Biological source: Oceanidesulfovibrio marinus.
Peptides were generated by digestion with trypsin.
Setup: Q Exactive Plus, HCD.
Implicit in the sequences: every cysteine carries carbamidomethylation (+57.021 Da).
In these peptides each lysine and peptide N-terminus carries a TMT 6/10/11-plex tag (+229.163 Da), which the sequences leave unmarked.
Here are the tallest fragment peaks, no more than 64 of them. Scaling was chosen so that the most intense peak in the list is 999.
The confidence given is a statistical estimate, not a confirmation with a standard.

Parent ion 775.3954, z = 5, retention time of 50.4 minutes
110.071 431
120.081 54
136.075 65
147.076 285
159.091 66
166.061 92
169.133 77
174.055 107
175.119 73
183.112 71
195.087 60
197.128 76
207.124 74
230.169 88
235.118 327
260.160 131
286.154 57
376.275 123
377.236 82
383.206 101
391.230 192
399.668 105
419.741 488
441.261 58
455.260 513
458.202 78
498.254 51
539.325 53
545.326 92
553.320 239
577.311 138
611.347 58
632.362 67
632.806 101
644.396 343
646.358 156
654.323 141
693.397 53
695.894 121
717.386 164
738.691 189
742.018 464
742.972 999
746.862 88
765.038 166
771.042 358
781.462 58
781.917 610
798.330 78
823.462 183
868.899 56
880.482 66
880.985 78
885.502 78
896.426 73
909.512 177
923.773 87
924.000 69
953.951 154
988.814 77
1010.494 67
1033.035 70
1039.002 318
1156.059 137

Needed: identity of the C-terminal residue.
Arginine (R)

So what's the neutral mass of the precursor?
Neutral mass = 5 × (m/z − 1.00728) = 3871.941 Da.

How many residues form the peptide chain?
Length: 34 residues.

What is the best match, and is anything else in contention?
FPAVHGAPVWVGDPHGLGIEDLDRPDFGDAVTMR (99%)

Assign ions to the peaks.
175.12 = y1+; 577.31 = y5+; 896.43 = y8+; 632.81 = y11++; 746.86 = y13++; 868.90 = y15++; 953.95 = y17++; 1010.49 = y18++; 1039.00 = y19++; 738.69 = y20+++; 1156.06 = y21++; 771.04 = y21+++; 988.81 = y27+++; 377.24 = b1+; 545.33 = b3+; 644.40 = b4+; 391.23 = b5++; 419.74 = b6++; 909.51 = b7+; 455.26 = b7++; 553.32 = b9++; 646.36 = b10++; 695.89 = b11++; 781.92 = b13++; 169.13 = int(PV-CO); 195.09 = int(HG); 197.13 = int(PV); 207.12 = int(PH-CO); 235.12 = int(PH); 286.15 = int(VW); 383.21 = int(PVW); 458.20 = int(WVGD); 654.32 = int(PVWVGD); 110.07 = H immonium; 120.08 = F immonium; 159.09 = W immonium; 230.17 = whole tag